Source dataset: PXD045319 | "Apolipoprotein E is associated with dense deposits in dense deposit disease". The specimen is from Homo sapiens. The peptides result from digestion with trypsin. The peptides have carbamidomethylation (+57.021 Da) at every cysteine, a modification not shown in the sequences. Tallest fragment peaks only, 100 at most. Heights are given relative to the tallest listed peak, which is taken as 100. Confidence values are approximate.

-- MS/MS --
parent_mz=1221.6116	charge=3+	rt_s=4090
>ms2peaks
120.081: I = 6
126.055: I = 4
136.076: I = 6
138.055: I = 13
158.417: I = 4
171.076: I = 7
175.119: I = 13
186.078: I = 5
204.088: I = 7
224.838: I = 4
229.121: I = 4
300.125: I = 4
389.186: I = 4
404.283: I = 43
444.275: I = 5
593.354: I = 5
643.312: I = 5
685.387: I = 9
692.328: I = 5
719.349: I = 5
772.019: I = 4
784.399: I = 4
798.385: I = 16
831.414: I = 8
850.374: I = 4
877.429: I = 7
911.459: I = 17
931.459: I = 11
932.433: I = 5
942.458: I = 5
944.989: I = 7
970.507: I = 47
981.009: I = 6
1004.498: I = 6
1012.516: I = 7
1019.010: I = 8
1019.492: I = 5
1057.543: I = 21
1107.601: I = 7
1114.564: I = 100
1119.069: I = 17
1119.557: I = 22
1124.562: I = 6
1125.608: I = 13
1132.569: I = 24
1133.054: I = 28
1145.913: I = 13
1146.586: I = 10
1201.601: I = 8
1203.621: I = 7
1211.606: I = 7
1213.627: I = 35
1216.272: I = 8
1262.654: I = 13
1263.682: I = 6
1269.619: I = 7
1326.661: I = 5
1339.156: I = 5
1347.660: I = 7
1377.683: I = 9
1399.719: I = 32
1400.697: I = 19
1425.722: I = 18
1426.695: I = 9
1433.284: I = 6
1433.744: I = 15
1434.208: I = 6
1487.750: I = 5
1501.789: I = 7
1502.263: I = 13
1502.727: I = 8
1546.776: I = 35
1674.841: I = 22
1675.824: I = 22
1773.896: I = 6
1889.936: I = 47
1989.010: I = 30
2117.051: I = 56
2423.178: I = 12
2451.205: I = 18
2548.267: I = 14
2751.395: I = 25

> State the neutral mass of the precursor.
It comes to 3661.813 Da, via (m/z − 1.00728) × 3.

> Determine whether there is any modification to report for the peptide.
None.

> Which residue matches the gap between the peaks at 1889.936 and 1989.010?
The gap amounts to 99.074; the matching residue is valine (V) at residue mass 99.068.

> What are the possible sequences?
* LDSPTFHLTLHYPTEHVQFWVGSPSTPAGWVR (confidence 0.99)

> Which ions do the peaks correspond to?
1114.564 (y(11)); 2117.051 (b(18)); 1889.936 (b(16)); 970.507 (y(9)); 1213.627 (y(12)); 1546.776 (y(14)); 1399.719 (y(13)); 1989.010 (b(17)); 1132.569 (b(19)²⁺); 1119.557 (y(20)²⁺); 1674.841 (y(15)); 1057.543 (y(10)); 1425.722 (b(12)); 911.459 (b(8)); 798.385 (b(7)); 1125.608 (b(10)); 175.119 (y(1)); 1262.654 (b(11)); 685.387 (y(6)); 1012.516 (b(9)); 1269.619 (y(22)²⁺); 1107.601 (b(10)-H2O); 136.076 (imm. Y); 1773.896 (y(16)); 120.081 (imm. F); 643.312 (b(6)-H2O); 229.121 (b(2))

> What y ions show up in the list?
y1, y6, y9, y10, y11, y12, y13, y14, y15, y16, y20 and y22.

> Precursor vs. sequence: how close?
A theoretical m/z of 1221.6108 puts the error at +0.6 ppm.

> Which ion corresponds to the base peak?
Assignment for m/z 1114.564: y(11), i.e. the last 11 residues (GSPSTPAGWVR), charge 1+.